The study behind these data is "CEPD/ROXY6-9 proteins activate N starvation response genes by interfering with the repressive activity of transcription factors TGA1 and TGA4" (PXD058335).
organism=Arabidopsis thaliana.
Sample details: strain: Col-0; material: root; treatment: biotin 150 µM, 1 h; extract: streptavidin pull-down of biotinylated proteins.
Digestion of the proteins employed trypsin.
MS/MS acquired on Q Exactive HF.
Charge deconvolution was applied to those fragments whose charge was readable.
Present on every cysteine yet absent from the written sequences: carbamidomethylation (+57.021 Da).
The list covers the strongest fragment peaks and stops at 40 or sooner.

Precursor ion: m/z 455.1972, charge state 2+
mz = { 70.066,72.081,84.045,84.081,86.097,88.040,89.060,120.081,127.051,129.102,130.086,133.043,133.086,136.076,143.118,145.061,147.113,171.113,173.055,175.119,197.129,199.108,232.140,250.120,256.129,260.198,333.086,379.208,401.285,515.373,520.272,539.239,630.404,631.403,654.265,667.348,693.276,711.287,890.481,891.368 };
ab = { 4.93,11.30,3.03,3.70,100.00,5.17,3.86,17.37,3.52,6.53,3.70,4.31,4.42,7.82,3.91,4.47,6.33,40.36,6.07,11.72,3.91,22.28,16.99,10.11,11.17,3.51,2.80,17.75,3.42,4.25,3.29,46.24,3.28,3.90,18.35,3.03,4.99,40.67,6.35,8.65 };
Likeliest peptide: [+27.9949]-GIGDCFGR
Match confidence: leaning
Could also be: n/a
Observed mass: 908.380 Da
Fragment ions:
  86.097 immonium L/I
  88.040 immonium D
  120.081 immonium F
  133.043 immonium C(cam)
  145.061 internal-GD-CO
  171.113 a2
  173.055 internal-GD
  175.119 y1
  199.108 b2
  232.140 y2
  256.129 b3
  333.086 internal-GDC
  379.208 y3
  539.239 y4
  654.265 y5
  693.276 y6-H2O
  711.287 y6